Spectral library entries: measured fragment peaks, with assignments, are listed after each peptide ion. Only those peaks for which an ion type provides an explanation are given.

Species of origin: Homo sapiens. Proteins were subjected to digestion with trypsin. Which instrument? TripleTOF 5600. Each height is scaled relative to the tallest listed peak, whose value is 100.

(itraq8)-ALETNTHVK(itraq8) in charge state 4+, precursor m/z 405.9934
102.055 6 = imm. E
110.072 26 = imm. H
305.211 63 = intact tag
348.251 6 = a1
376.248 100 = b1
451.315 65 = y1
489.330 9 = b2
502.296 6 = y6++
550.386 20 = y2
687.455 7 = y3
Confidence in the match: 0.99